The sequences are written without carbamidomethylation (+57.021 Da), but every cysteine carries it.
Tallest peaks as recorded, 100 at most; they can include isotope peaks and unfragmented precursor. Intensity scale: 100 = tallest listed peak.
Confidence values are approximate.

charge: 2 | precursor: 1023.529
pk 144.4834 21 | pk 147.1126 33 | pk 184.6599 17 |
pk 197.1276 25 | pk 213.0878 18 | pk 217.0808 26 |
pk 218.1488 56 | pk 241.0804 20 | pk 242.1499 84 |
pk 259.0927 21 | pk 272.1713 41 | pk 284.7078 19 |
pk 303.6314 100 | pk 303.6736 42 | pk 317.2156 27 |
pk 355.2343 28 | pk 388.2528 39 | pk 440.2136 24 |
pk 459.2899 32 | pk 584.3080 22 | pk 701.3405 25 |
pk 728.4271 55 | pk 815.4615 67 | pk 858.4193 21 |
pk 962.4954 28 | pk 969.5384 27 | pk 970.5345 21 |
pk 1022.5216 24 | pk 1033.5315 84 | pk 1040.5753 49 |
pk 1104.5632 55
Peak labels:
m/z 147.11: y1
m/z 218.15: y2
m/z 317.22: y3
m/z 388.25: y4
m/z 459.29: y5
m/z 728.43: y8
m/z 815.46: y9
m/z 962.50: y10
m/z 1033.53: y11
m/z 1104.56: y12
m/z 242.15: b3
m/z 355.23: b4
m/z 969.54: y11-CH4SO
m/z 1040.58: y12-CH4SO
m/z 217.08: internal-SE
m/z 241.08: internal-EE-H2O
m/z 259.09: internal-EE
m/z 970.53: y11-CH4SO 13C
Putative peptide: GAILSEEELAAM(+15.99)SPTAAAVAK [fairly high]
Mods: oxidation on M12
Formula: C87H148N22O32S
Matched intensity: 65%
Bonds covered: 12 of 20
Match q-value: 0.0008
Organism: Homo sapiens

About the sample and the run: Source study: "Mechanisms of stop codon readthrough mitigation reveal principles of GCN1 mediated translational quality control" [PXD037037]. Species in the dataset: Caenorhabditis elegans and Homo sapiens. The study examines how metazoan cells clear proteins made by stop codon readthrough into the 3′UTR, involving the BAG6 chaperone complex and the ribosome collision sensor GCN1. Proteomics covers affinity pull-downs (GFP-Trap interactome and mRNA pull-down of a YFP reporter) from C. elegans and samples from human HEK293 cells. The enzyme used for digestion was trypsin. How were the spectra acquired? On Q Exactive HF, using HCD.